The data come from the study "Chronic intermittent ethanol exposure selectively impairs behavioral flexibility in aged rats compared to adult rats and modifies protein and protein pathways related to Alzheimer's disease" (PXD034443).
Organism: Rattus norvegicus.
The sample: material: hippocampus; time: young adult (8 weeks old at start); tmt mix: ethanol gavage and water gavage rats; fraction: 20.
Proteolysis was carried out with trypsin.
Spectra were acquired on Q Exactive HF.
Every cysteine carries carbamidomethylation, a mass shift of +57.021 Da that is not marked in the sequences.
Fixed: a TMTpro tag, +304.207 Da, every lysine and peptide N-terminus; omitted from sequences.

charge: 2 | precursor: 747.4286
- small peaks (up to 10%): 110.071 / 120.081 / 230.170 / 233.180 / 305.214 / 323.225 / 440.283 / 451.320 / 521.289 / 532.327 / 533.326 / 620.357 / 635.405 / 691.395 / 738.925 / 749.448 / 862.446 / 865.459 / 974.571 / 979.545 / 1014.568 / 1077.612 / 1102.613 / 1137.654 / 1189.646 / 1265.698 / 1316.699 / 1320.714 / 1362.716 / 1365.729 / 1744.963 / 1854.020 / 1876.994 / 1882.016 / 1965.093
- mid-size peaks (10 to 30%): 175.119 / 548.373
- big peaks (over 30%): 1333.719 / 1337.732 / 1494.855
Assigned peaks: 175.119 -> y1 +R | 1102.613 -> y10 | 521.289 -> b2 +SE | 620.357 -> b3 +V | 691.395 -> b4 +A | 865.459 -> b6 +SS | 1077.612 -> b8 +LV | 305.214 -> cleaved tag
Peptide: SEVASSLVLER
P(correct): 0.90
Modified residues: only the fixed ones; Elemental formula: C58[13C]7H113N15[15N]2O22; Calculated monoisotopic mass: 1492.8422 Da; Error: +0.3 ppm; Intensity explained: 10%; Cleavages seen: 7 of 10; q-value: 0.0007; Protein match: Single-stranded DNA-binding protein, mitochondrial (Ssbp1, P28042); Taxon: Rattus norvegicus; Neutral mass: 1492.843 Da; Order not fixed by the main ion series: L7-V8, L9-E10